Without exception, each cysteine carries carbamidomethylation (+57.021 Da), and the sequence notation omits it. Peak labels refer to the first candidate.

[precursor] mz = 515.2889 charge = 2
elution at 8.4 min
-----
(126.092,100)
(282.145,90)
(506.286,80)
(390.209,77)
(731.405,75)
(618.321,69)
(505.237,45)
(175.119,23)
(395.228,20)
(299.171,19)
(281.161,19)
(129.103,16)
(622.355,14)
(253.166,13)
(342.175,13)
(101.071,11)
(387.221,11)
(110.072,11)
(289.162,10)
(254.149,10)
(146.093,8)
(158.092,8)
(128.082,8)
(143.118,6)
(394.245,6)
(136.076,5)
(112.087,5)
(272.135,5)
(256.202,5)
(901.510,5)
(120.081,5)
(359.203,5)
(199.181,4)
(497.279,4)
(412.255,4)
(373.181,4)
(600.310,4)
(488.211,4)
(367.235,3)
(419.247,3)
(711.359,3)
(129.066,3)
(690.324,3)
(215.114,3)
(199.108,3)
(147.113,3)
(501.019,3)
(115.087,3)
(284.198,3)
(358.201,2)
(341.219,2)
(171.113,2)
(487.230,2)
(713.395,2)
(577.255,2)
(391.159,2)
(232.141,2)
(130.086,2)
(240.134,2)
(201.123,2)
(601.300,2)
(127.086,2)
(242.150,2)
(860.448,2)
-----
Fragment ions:
y1 +R	175.119
y2 +G	232.141
y3 +G	289.162
y4 +T	390.209
y5 +D	505.237
y6 +L	618.321
y7 +I	731.405
y8 +K(ac)	901.510
b2 +QK(ac)	299.171
b3 +I	412.255
y1-NH3	158.092
y2-NH3	215.114
y3-NH3	272.135
y4-NH3	373.181
y5-H2O	487.230
y5-NH3	488.211
y6-H2O	600.310
y6-NH3	601.300
y7-H2O	713.395
b2-H2O	281.161
b2-NH3	282.145
b3-H2O	394.245
b3-NH3	395.228
b5-H2O	622.355
a1	101.071
p-H2O²⁺	506.286
internal K(ac)I-CO	256.202
internal K(ac)I	284.198
Imm-R-NH3	112.087
Imm-K(ac)-NH3	126.092
Imm-K(ac)	143.118
First choice: QK(ac)ILDTGGR
Match confidence: very strong, 99%
Could also be: none close
PTMs: acetylation on K2
Chemical formula: C43H76N14O15
Monoisotopic mass: 1028.5615 Da
Precursor error: +1.7 ppm
Explained intensity: 82%
Cleavages seen: 8 of 8
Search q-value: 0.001
Taxon: Streptomyces coelicolor
Order taken from the database: none

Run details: organism=Streptomyces coelicolor. Sample details: strain: M145; material: mycelium cells; medium: TSB with 50 mM glucose; time: log phase, 2 days. Enzymatic digestion was performed using trypsin. The instrument was Q Exactive HF-X, and the fragmentation method was HCD.